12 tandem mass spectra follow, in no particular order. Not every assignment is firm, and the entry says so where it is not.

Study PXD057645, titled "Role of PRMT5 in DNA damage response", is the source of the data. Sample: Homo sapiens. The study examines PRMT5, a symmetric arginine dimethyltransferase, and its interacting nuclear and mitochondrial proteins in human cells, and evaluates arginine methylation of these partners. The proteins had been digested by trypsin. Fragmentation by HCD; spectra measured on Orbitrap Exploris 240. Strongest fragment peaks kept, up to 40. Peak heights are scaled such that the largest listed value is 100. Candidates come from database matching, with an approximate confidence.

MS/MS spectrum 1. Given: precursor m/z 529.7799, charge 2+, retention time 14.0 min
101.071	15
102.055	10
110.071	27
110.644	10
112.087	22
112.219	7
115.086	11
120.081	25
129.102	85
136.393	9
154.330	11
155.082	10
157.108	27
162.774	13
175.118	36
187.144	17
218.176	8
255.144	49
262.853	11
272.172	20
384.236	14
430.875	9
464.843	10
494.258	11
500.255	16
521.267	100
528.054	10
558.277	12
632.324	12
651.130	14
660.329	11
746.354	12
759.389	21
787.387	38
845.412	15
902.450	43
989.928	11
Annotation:
| m/z | ion |
|---|---|
| 175.118 | y1 +R |
| 272.172 | y2 +P |
| 746.354 | y6 |
| 902.450 | y8 +GV |
| 384.236 | b4 |
| 558.277 | b5 +C[+71.0371] |
| 787.387 | b7 +TQ |
| 157.108 | y1-H2O |
| 255.144 | y2-NH3 |
| 759.389 | a7 |
| 521.267 | prec-NH3^2+ |
| 101.071 | imm(Q) |
| 112.087 | imm(R-NH3) |
Leading candidate: RGVAC[+71.0371]TQPR (prob. 90%)

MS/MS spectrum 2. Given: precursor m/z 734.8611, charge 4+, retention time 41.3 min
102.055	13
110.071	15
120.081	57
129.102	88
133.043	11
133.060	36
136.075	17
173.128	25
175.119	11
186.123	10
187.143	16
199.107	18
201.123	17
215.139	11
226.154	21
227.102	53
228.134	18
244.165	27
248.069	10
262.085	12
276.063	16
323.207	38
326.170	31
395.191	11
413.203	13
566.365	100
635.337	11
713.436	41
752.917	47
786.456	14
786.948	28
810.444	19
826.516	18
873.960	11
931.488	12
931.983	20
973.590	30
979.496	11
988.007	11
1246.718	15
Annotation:
| m/z | ion |
|---|---|
| 244.165 | y2 +PK |
| 566.365 | y5 +PPK |
| 713.436 | y6 +F |
| 826.516 | y7 +I |
| 973.590 | y8 +F |
| 1246.718 | y11 +SSV |
| 786.456 | y14^2+ +PEV |
| 276.063 | b2 +DC[+57.0215] |
| 129.102 | y1-H2O |
| 226.154 | y2-H2O |
| 248.069 | a2 |
| 323.207 | int(PPK) |
| 326.170 | int(VPE) |
| 413.203 | int(PEVS) |
| 102.055 | imm(E) |
| 120.081 | imm(F) |
| 133.043 | imm(C(cam)) |
Leading candidate: DC[+57.0215]GC[+57.0215]K[+14.0157]PC[+57.0215]IC[+57.0215]TVPEVSSVFIFPPKPK (prob. 30%); alternatively DC[+57.0215]GC[+57.0215]KPC[+57.0215]IC[+57.0215]TVPE[+14.0157]VSSVFIFPPKPK (prob. 5%); alternatively other (prob. 65%)
The doubt is over which residue is modified.

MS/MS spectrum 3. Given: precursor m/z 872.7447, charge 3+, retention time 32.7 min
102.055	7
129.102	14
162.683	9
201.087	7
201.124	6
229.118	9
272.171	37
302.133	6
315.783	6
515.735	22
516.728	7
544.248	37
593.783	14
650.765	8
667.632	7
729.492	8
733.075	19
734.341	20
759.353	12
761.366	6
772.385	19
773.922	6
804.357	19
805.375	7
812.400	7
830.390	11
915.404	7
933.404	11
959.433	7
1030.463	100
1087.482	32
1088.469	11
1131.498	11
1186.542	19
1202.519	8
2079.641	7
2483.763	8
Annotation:
| m/z | ion |
|---|---|
| 272.171 | y2 +PR |
| 804.357 | y7 |
| 933.404 | y8 +E |
| 1030.463 | y9 +P |
| 515.735 | y9^2+ |
| 1131.498 | y10 +T |
| 759.353 | b7 |
| 830.390 | b8 +A |
| 1087.482 | b10 +QE |
| 544.248 | b10^2+ |
| 1186.542 | b11 +V |
| 593.783 | b11^2+ |
| 915.404 | y8-H2O |
| 734.341 | b14-H2O^2+ |
| 201.087 | int(AE) |
| 201.124 | int(EV-CO) |
| 229.118 | int(EV) |
| 302.133 | int(EAT) |
| 102.055 | imm(E) |
Leading candidate: KAEEATEAQEVVEATPEGAC[+57.0215]TE[+14.0157]PR (prob. 35%); alternatively other (prob. 65%)

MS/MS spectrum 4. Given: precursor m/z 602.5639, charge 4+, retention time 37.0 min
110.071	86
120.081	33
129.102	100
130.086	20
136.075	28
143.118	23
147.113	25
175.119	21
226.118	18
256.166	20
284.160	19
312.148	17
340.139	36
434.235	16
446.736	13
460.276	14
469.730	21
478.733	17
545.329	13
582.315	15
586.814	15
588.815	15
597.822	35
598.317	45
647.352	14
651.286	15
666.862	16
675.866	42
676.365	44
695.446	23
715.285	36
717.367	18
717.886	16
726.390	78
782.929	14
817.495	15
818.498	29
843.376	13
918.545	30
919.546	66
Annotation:
| m/z | ion |
|---|---|
| 147.113 | y1 +K |
| 597.822 | y11^2+ |
| 647.352 | y12^2+ +V |
| 675.866 | y13^2+ +G |
| 726.390 | y14^2+ +T |
| 782.929 | y15^2+ +L |
| 340.139 | b2 +HW[+15.9949] |
| 715.285 | b5 +M[+15.9949]LD |
| 843.376 | b6 +K |
| 478.733 | b7^2+ +L |
| 129.102 | y1-H2O |
| 130.086 | y1-NH3 |
| 588.815 | y11-H2O^2+ |
| 666.862 | y13-H2O^2+ |
| 651.286 | b5-CH4SO |
| 469.730 | b7-H2O^2+ |
| 312.148 | a2 |
| 110.071 | imm(H) |
| 120.081 | imm(F) |
| 676.365 | y13^2+ 13C |
Leading candidate: HW[+15.9949]M[+15.9949]LDKLTGVFAPRPSTGPHK (prob. 35%); alternatively H[+15.9949]WM[+15.9949]LDKLTGVFAPRPSTGPHK (prob. 5%); alternatively other (prob. 60%)
The doubt is over which residue is modified.

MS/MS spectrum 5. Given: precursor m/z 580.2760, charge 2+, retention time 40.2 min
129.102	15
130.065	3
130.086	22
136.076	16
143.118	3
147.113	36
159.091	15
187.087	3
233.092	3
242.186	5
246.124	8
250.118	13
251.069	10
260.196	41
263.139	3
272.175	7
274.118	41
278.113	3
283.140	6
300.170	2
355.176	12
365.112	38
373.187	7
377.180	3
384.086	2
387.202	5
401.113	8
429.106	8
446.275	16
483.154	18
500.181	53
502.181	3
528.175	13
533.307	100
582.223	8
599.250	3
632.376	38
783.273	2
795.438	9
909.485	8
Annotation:
| m/z | ion |
|---|---|
| 147.113 | y1 +K |
| 260.196 | y2 +I |
| 446.275 | y3 +W |
| 533.307 | y4 +S |
| 632.376 | y5 +V |
| 795.438 | y6 +Y |
| 909.485 | y7 +N |
| 251.069 | b2 +VC[+47.9847] |
| 365.112 | b3 +N |
| 528.175 | b4 +Y |
| 129.102 | y1-H2O |
| 130.086 | y1-NH3 |
| 242.186 | y2-H2O |
| 500.181 | a4 |
| 246.124 | int(SW-CO) |
| 250.118 | int(NY-CO) |
| 263.139 | int(YV) |
| 272.175 | int(WI-CO) |
| 274.118 | int(SW) |
| 278.113 | int(NY) |
| 300.170 | int(WI) |
| 355.176 | int(VSW-H2O) |
| 373.187 | int(VSW) |
| 377.180 | int(NYV) |
| 387.202 | int(SWI) |
| 429.106 | int(C[+47.9847]NY) |
| 136.076 | imm(Y) |
| 159.091 | imm(W) |
Leading candidate: VC[+47.9847]NYVSWIK (prob. 90%)

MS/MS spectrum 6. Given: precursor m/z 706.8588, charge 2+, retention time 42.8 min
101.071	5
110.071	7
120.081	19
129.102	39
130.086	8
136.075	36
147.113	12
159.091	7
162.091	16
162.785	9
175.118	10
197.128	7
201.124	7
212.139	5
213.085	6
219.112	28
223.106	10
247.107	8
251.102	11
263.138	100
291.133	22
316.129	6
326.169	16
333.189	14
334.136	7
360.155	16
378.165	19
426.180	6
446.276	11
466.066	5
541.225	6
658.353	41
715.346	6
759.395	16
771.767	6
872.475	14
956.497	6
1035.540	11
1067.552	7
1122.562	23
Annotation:
| m/z | ion |
|---|---|
| 147.113 | y1 +K |
| 333.189 | y2 +W |
| 446.276 | y3 +L |
| 658.353 | y5 +PD |
| 759.395 | y6 +T |
| 872.475 | y7 +L |
| 1035.540 | y8 +Y |
| 1122.562 | y9 +S |
| 291.133 | b2 +[+26.0157]-TY |
| 378.165 | b3 +S |
| 541.225 | b4 +Y |
| 129.102 | y1-H2O |
| 130.086 | y1-NH3 |
| 360.155 | b3-H2O |
| 263.138 | a2 |
| 213.085 | int(PD) |
| 223.106 | int(YS-CO) |
| 251.102 | int(YS) |
| 326.169 | int(PDL) |
| 136.075 | imm(Y) |
| 159.091 | imm(W) |
Leading candidate: [+26.0157]-TYSYLTPDLWK (prob. 80%); alternatively other (prob. 20%)

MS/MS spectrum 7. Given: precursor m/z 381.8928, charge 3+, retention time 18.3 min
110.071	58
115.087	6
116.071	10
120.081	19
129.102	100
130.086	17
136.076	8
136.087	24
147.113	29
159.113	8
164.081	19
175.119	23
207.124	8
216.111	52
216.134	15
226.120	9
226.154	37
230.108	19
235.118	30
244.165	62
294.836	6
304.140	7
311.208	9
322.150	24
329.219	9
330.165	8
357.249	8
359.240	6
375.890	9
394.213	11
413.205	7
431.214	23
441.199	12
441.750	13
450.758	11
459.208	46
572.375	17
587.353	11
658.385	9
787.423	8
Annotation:
| m/z | ion |
|---|---|
| 147.113 | y1 +K |
| 244.165 | y2 +P |
| 357.249 | y3 +L |
| 572.375 | y5 +SK |
| 164.081 | b1 +[+26.0157]-H |
| 235.118 | b2 +A |
| 322.150 | b3 +S |
| 459.208 | b4 +H |
| 230.108 | b4^2+ |
| 330.165 | b6^2+ +IS |
| 787.423 | b7 +K |
| 394.213 | b7^2+ |
| 450.758 | b8^2+ +L |
| 129.102 | y1-H2O |
| 130.086 | y1-NH3 |
| 226.154 | y2-H2O |
| 304.140 | b3-H2O |
| 441.199 | b4-H2O |
| 441.750 | b8-H2O^2+ |
| 136.087 | a1 |
| 207.124 | a2 |
| 431.214 | a4 |
| 375.890 | prec-H2O^3+ |
| 216.134 | int(SK) |
| 311.208 | int(ISK-H2O) |
| 329.219 | int(ISK) |
| 110.071 | imm(H) |
Leading candidate: [+26.0157]-HASHISKLPK (prob. 85%); alternatively other (prob. 15%)

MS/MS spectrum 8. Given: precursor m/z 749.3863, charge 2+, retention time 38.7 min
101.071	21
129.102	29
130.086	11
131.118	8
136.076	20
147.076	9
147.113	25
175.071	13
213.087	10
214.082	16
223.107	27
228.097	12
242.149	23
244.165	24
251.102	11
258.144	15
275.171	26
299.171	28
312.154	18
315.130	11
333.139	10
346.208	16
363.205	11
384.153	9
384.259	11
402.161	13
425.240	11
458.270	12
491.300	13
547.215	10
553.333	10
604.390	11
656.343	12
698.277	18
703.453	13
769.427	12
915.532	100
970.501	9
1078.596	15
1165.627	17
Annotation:
| m/z | ion |
|---|---|
| 147.113 | y1 +K |
| 363.205 | y3 +CL |
| 491.300 | y4 +K |
| 604.390 | y5 +L |
| 703.453 | y6 +V |
| 915.532 | y8 +PD |
| 458.270 | y8^2+ |
| 1078.596 | y9 +Y |
| 1165.627 | y10 +S |
| 175.071 | b2 +SS |
| 333.139 | b4 +GT |
| 129.102 | y1-H2O |
| 130.086 | y1-NH3 |
| 214.082 | b3-H2O |
| 315.130 | b4-H2O |
| 402.161 | b5-H2O |
| 147.076 | a2 |
| 213.087 | int(PD) |
| 223.107 | int(SY-CO) |
| 251.102 | int(SY) |
| 312.154 | int(PDV) |
| 425.240 | int(PDVL) |
| 553.333 | int(PDVLK) |
| 656.343 | int(PDVLKC) |
| 136.076 | imm(Y) |
Leading candidate: SSGTSYPDVLKCLK (prob. 99%)

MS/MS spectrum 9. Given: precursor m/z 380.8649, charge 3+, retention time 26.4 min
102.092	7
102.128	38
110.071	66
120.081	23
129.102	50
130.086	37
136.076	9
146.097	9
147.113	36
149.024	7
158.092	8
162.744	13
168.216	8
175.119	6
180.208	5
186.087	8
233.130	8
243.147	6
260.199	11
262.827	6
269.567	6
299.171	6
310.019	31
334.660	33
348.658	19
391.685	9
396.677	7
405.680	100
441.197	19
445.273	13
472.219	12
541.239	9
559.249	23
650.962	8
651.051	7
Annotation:
| m/z | ion |
|---|---|
| 147.113 | y1 +K |
| 260.199 | y2 +L |
| 445.273 | y4 +NA |
| 472.219 | b4 |
| 559.249 | b5 +S |
| 348.658 | b6^2+ +H |
| 405.680 | b7^2+ +N |
| 441.197 | b8^2+ +A |
| 129.102 | y1-H2O |
| 130.086 | y1-NH3 |
| 541.239 | b5-H2O |
| 396.677 | b7-H2O^2+ |
| 243.147 | a2 |
| 158.092 | int(NA-CO) |
| 186.087 | int(NA) |
| 299.171 | int(NAL) |
| 110.071 | imm(H) |
| 120.081 | imm(F) |
Leading candidate: [+26.0157]-PFSNSHNALK (prob. 90%)

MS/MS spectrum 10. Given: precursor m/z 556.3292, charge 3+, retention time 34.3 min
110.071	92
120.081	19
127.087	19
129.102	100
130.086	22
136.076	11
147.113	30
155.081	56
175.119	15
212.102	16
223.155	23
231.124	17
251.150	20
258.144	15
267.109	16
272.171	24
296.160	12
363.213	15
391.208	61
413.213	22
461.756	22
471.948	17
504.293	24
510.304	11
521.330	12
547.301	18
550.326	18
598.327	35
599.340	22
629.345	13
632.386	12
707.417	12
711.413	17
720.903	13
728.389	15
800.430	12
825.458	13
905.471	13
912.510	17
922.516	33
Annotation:
| m/z | ion |
|---|---|
| 147.113 | y1 +K |
| 413.213 | y3 +HE |
| 598.327 | y5 +GK |
| 711.413 | y6 +L |
| 825.458 | y7 +N |
| 922.516 | y8 +P |
| 461.756 | y8^2+ |
| 707.417 | y12^2+ |
| 471.948 | y12^3+ |
| 155.081 | b2 +[+26.0157]-AG |
| 391.208 | b4 +VH |
| 504.293 | b5 +I |
| 632.386 | b6 +K |
| 129.102 | y1-H2O |
| 130.086 | y1-NH3 |
| 258.144 | y2-H2O |
| 905.471 | y8-NH3 |
| 127.087 | a2 |
| 363.213 | a4 |
| 550.326 | prec-H2O^3+ |
| 212.102 | int(PN) |
| 223.155 | int(HI-CO) |
| 251.150 | int(HI) |
| 267.109 | int(HE) |
| 510.304 | int(PNLGK) |
| 110.071 | imm(H) |
Leading candidate: [+26.0157]-AGVHIKLPNLGKHEK (prob. 90%)

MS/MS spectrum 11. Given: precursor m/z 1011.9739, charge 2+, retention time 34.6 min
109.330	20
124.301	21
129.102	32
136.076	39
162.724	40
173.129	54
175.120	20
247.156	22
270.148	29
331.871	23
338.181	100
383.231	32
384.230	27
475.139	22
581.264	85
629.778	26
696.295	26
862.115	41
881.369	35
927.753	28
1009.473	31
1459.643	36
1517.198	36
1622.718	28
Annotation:
| m/z | ion |
|---|---|
| 175.120 | y1 +R |
| 338.181 | y2 +Y |
| 581.264 | y4 +QD |
| 696.295 | y5 +N[+0.9840] |
| 881.369 | y7 +GQ |
| 1009.473 | y8 +K |
| 1459.643 | y12 |
| 1622.718 | y13 +Y |
| 270.148 | b3-H2O |
| 383.231 | b4-H2O |
| 173.129 | a2 |
| 136.076 | imm(Y) |
Leading candidate: SISLYYTGEKGQN[+0.9840]QDYR (prob. 95%)

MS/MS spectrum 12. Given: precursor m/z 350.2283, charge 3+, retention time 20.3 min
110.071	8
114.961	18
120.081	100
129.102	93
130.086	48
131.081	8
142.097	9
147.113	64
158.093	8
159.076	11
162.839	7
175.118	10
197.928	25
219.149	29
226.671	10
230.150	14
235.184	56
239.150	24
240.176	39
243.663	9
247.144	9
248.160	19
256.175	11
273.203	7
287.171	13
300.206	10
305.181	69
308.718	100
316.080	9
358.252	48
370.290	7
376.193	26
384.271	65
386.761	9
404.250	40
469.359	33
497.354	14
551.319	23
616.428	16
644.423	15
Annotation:
| m/z | ion |
|---|---|
| 147.113 | y1 +K |
| 248.160 | y2 +T |
| 305.181 | y3 +G |
| 404.250 | y4 +V |
| 551.319 | y5 +F |
| 256.175 | b2 +VR |
| 384.271 | b3 +K |
| 497.354 | b4 +I |
| 644.423 | b5 +F |
| 129.102 | y1-H2O |
| 130.086 | y1-NH3 |
| 230.150 | y2-H2O |
| 287.171 | y3-H2O |
| 239.150 | b2-NH3 |
| 120.081 | b2-NH3^2+ |
| 240.176 | b4-H2O^2+ |
| 469.359 | a4 |
| 616.428 | a5 |
| 131.081 | int(GT-CO) |
| 159.076 | int(GT) |
| 219.149 | int(FV-CO) |
| 247.144 | int(FV) |
Leading candidate: VRKIFVGTK at M+1 (prob. 99%)